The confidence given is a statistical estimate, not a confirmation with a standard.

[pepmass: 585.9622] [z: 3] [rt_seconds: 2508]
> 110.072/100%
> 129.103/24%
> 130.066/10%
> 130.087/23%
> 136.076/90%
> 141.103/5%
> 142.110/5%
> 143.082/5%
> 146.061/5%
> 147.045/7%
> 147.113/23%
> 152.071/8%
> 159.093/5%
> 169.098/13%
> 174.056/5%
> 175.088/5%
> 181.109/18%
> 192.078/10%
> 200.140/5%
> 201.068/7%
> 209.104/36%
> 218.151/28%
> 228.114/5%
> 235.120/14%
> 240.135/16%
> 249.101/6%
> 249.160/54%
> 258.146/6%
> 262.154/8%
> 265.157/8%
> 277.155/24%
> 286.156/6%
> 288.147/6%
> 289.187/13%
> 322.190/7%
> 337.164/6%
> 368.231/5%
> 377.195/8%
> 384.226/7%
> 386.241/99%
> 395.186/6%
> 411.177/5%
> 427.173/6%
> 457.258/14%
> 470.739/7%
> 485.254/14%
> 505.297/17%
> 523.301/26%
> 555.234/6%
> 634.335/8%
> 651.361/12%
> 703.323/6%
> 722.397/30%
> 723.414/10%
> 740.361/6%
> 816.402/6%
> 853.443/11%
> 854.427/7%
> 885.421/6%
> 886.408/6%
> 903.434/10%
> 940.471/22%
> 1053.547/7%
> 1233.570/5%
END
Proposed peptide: YLAHW(+31.99)LSMAQHPAAK, probable
Mods: dioxidation on W5
Molecular formula: C80H118N22O21S
Intensity explained: 83%
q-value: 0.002
Protein: Phosphoenolpyruvate carboxykinase, cytosolic [GTP] (PCK1, P35558)
Measured neutral mass: 1754.865 Da
Marked peaks: 110.072 -> imm. H, 129.103 -> y1-H2O, 130.087 -> y1-NH3, 136.076 -> imm. Y, 141.103 -> int. PA-CO, 143.082 -> int. AA, 147.113 -> y1, 159.093 -> imm. W, 169.098 -> int. PA, 181.109 -> int. AH-CO, 200.140 -> y2-H2O, 209.104 -> int. AH, 218.151 -> y2, 235.120 -> int. HP, 240.135 -> int. PAA, 249.160 -> a2, 262.154 -> y5^2, 277.155 -> b2, 289.187 -> y3, 322.190 -> int. LAH, 337.164 -> int. AQH, 368.231 -> y4-H2O, 377.195 -> int. HPAA, 386.241 -> y4, 427.173 -> int. AHW(+31.99), 457.258 -> a4, 470.739 -> y9^2, 485.254 -> b4, 523.301 -> y5, 634.335 -> y6-NH3, 651.361 -> y6, 703.323 -> b5, 722.397 -> y7, 740.361 -> y13^2, 816.402 -> b6, 853.443 -> y8, 885.421 -> b7-H2O, 903.434 -> b7, 940.471 -> y9, 1053.547 -> y10, 1233.570 -> b10

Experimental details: This one is from Homo sapiens. Proteolysis: trypsin. Mass spectrometer: Q Exactive. Fragmentation method: HCD.